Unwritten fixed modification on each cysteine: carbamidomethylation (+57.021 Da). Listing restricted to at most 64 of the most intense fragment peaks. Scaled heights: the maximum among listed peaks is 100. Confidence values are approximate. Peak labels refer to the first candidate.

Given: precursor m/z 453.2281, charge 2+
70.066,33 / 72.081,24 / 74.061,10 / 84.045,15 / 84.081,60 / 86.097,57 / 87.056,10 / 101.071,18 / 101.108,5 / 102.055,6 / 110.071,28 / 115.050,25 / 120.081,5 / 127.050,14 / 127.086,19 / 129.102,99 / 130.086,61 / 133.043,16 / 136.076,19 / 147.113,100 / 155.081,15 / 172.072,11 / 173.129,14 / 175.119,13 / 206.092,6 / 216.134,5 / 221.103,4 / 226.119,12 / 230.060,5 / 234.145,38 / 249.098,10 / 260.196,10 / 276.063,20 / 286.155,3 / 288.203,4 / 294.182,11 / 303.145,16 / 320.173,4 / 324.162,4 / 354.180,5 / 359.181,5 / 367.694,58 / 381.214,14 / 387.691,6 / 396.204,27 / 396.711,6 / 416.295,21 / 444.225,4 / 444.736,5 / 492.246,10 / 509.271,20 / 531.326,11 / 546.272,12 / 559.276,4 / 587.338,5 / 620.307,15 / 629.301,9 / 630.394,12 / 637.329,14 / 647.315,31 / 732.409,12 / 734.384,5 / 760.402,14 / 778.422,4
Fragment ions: {"147.113": "y1 +K", "234.145": "y2 +S", "381.214": "y3 +F", "509.271": "y4 +Q", "637.329": "y5 +Q", "734.384": "y6 +P", "367.694": "y6^2", "396.204": "y7^2 +G", "115.050": "b2 +GG", "172.072": "b3 +G", "129.102": "y1-H2O", "130.086": "y1-NH3", "216.134": "y2-H2O", "492.246": "y4-NH3", "620.307": "y5-NH3", "359.181": "y6-NH3^2", "387.691": "y7-NH3^2", "87.056": "a2", "444.225": "precursor-H2O^2", "127.086": "internal GP-CO", "155.081": "internal GP", "226.119": "internal PQ", "354.180": "internal PQQ", "70.066": "immonium P", "84.045": "immonium Q-NH3", "84.081": "immonium K-NH3", "101.071": "immonium Q", "101.108": "immonium K", "120.081": "immonium F"}
Ranked matches:
- GGGPQQFSK [99%]
Mass error: +1.5 ppm | Share of listed intensity explained: 62% | Backbone bonds with an ion: 7 of 8 | Precursor neutral mass: 904.442 Da | Residues the ladder does not order: none

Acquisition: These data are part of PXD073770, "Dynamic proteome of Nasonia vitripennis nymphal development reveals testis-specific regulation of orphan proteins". Sample from Nasonia vitripennis. The protease used was trypsin. Spectra were acquired on Q Exactive HF.